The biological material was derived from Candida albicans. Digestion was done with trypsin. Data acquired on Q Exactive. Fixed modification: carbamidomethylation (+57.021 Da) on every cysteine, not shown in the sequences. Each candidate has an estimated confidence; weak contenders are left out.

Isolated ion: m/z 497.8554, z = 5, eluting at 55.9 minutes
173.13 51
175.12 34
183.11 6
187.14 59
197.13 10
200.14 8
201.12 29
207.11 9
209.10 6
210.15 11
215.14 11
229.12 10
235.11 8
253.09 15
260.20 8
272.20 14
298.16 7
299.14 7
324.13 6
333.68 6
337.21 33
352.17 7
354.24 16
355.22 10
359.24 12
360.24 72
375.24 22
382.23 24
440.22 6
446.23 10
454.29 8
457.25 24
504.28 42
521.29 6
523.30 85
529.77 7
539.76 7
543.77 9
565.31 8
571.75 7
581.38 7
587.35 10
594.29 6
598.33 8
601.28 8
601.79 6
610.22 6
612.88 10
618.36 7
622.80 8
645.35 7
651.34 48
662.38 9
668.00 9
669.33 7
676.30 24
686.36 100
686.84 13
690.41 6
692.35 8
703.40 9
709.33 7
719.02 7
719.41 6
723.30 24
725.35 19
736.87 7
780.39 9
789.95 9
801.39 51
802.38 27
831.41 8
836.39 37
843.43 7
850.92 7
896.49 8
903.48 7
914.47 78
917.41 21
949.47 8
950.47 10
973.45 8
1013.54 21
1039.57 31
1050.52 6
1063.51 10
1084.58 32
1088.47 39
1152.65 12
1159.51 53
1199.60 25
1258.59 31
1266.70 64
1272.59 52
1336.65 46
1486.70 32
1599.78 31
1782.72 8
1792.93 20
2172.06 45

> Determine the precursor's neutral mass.
Multiplying (m/z − 1.00728) by 5 gives a neutral mass of 2484.241 Da.

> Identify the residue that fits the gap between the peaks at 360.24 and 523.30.
The spacing of 163.06 matches tyrosine (Y), whose residue mass is 163.06.

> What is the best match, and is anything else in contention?
VTIGNAHDDLIHDAVLDYYGKR, 99%

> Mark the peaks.
175.12 is y1, 360.24 is y3, 523.30 is y4, 686.36 is y5, 801.39 is y6, 914.47 is y7, 1013.54 is y8, 1084.58 is y9, 1199.60 is y10, 1336.65 is y11, 446.23 is y11^3, 2172.06 is y19, 201.12 is b2, 736.87 is b14^2, 1063.51 is b19^2, 669.33 is y5-NH3, 183.11 is b2-H2O, 692.35 is b13-H2O^2, 973.45 is b18-NH3^2, 173.13 is a2, 324.13 is int(AHD)

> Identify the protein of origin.
Protein transport protein SEC13 (SEC13, Q5AEF2), residues 2 to 23.